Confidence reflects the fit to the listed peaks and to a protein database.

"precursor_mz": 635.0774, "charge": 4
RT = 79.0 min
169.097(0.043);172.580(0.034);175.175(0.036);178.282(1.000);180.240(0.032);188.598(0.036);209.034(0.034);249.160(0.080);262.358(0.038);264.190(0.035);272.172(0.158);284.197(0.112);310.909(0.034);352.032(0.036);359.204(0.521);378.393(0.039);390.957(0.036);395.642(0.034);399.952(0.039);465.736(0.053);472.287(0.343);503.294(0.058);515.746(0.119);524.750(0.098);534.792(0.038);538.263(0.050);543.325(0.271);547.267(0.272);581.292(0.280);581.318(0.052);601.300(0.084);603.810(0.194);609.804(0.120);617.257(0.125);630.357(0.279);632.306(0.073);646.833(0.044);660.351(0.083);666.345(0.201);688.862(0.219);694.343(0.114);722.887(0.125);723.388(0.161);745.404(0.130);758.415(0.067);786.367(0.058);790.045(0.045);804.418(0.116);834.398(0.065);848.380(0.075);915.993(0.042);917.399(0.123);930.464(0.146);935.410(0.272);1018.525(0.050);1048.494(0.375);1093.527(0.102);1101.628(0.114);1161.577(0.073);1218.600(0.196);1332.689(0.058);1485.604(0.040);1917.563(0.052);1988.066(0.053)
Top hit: KGDPYATDSLLGLLYGDQSAISPR
Probability correct: 0.99
Theoretical neutral mass: 2536.2809 Da | Mass error: -0.2 ppm | Intensity explained: 67% | Cleavages seen: 15 of 23 | Protein: Aspartokinase 1 (dapG, Q04795) | Observed mass: 2536.280 Da
Assigned peaks:
272.172 → y2
359.204 → y3
472.287 → y4
543.325 → y5
630.357 → y6
758.415 → y7
930.464 → y9
465.736 → y9^2
1093.527 → y10
547.267 → y10^2
603.810 → y11^2
660.351 → y12^2
688.862 → y13^2
745.404 → y14^2
632.306 → b6
848.380 → b8
935.410 → b9
1048.494 → b10
524.750 → b10^2
1161.577 → b11
581.292 → b11^2
1218.600 → b12
609.804 → b12^2
666.345 → b13^2
722.887 → b14^2
804.418 → b15^2
538.263 → y10-H2O^2
169.097 → b2-NH3
917.399 → b9-H2O
515.746 → b10-H2O^2
284.197 → int(LLG)
723.388 → b14^2+i

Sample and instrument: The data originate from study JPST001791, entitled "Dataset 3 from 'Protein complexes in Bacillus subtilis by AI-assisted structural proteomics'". Biological source: Bacillus subtilis subsp. subtilis str. 168. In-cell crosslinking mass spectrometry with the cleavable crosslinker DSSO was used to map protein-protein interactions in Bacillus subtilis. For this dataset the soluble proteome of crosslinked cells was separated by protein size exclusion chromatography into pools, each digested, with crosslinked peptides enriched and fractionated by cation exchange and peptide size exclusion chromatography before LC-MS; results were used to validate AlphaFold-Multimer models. Sample details: strain: 168; material: cells, soluble proteome; treatment: in-cell crosslinking with DSSO; extract: crosslinked peptides enriched by cation exchange and size exclusion chromatography. Protease: trypsin. The experiment used Orbitrap Fusion Lumos as its mass spectrometer.